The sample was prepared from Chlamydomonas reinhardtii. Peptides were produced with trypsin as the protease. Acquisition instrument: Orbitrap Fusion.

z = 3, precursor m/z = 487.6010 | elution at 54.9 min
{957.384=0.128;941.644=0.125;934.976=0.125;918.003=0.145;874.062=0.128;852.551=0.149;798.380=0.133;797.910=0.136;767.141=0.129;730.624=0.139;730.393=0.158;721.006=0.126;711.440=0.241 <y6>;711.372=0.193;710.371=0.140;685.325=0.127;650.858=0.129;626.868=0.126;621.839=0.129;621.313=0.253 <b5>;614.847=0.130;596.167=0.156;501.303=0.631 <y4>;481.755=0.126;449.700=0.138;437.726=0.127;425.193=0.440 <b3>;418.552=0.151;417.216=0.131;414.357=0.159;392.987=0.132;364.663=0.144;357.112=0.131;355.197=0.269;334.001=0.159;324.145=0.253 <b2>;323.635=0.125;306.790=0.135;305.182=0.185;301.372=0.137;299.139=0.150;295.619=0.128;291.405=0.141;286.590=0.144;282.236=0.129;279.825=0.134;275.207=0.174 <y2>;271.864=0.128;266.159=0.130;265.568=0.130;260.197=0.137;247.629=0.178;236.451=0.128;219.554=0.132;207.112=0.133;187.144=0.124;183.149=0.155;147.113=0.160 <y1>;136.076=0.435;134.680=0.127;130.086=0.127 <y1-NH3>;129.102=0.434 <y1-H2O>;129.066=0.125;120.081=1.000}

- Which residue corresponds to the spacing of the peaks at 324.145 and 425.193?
  The observed gap, 101.048, agrees with the residue mass of threonine (T), 101.048.

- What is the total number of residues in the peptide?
  The peptide has 12 residues.

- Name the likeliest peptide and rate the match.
  HWTPVEPLPEKK
Confidence: 0.99
Lower-ranked matches: none in contention

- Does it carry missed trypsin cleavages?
  1 (after K11).